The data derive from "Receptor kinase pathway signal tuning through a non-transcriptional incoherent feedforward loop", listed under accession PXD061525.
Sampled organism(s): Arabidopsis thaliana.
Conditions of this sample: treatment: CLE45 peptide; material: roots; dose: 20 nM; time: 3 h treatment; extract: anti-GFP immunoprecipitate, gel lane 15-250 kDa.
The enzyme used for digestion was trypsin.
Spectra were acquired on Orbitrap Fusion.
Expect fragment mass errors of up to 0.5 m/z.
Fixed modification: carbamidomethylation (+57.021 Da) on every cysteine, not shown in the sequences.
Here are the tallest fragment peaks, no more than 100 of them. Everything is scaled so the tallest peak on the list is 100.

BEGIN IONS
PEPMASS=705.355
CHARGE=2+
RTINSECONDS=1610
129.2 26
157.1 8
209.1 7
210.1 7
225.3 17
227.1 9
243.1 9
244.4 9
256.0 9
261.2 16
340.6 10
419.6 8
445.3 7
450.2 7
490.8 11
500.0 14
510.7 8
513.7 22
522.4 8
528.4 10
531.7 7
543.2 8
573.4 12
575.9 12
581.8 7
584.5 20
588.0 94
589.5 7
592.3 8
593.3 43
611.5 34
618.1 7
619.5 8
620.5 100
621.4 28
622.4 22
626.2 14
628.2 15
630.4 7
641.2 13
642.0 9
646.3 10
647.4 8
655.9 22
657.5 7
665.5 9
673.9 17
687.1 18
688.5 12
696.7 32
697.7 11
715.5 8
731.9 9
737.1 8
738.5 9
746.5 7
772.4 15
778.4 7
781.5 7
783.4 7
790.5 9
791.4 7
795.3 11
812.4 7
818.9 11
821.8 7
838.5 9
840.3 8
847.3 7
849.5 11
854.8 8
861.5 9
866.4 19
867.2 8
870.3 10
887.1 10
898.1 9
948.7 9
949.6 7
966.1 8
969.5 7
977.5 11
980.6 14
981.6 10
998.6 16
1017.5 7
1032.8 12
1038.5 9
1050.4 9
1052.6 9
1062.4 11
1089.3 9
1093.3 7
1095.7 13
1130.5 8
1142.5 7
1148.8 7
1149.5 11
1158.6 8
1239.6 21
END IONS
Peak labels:
y2 +NK: 261.2
y4 +AL: 445.3
y7 +TED: 790.5
y8 +A: 861.5
y9 +H: 998.6
y9 2+: 500.0
y11 +GS: 1142.5
y12 +P: 1239.6
y13 2+ +A: 655.9
b12: 1149.5
y1-H2O: 129.2
y2-H2O: 243.1
y7-H2O: 772.4
y12-H2O 2+: 611.5
y12 2+ or b7: 620.5
precursor-H2O 2+: 696.7
Interpretation: VAPGSHATEDALNK
Probability: 99%
Close rivals: none close
PTMs: none | Calculated monoisotopic mass: 1408.6947 Da | Cleavages seen: 8 of 13 | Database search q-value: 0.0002 | Observed mass: 1408.695 Da